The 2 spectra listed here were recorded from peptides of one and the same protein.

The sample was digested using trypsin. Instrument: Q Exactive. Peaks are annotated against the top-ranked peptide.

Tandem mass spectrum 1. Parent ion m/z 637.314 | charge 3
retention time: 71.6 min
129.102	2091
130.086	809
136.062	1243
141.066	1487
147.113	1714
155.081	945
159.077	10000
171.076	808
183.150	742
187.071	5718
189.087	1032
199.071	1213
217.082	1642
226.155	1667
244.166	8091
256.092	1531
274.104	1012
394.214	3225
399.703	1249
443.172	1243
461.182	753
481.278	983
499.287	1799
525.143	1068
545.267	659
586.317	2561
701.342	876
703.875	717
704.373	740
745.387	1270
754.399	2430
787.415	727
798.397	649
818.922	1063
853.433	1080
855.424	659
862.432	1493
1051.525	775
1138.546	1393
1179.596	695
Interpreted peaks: 147.113 (y1), 244.166 (y2), 499.287 (y5), 586.317 (y6), 701.342 (y7), 798.397 (y8), 399.703 (y8++), 855.424 (y9), 1179.596 (y12), 703.875 (y14++), 754.399 (y15++), 818.922 (y16++), 862.432 (y17++), 187.071 (b2), 274.104 (b3), 129.102 (y1-H2O), 130.086 (y1-NH3), 226.155 (y2-H2O), 481.278 (y5-H2O), 745.387 (y15-H2O++), 853.433 (y17-H2O++), 256.092 (b3-H2O), 159.077 (a2), 155.081 (internal-GP), 189.087 (internal-SE-CO), 199.071 (internal-SE-H2O), 217.082 (internal-SE), 704.373 (y14++ M+1)
Interpretation: DASETARPINGPDSPGTPK
Reliability: 99%

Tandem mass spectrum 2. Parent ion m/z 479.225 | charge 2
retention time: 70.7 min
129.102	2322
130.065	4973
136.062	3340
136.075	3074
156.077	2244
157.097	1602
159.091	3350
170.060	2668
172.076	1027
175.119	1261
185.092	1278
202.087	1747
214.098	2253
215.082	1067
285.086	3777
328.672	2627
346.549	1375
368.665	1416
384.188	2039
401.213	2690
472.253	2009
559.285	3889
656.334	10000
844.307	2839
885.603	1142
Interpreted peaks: 175.119 (y1), 401.213 (y3), 472.253 (y4), 559.285 (y5), 656.334 (y6), 328.672 (y6++), 384.188 (y3-NH3), 157.097 (internal-PS-CO), 185.092 (internal-PS), 159.091 (immonium W)
Interpretation: WDPSAPER
Reliability: 99%

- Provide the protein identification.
  Dipeptidyl-peptidase 5 (AFUA_2G09030, P0C959, Aspergillus fumigatus).

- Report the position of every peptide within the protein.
  DASETARPINGPDSPGTPK (266-284), WDPSAPER (620-627).

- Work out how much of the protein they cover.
  4%, that is 27 of 721 residues.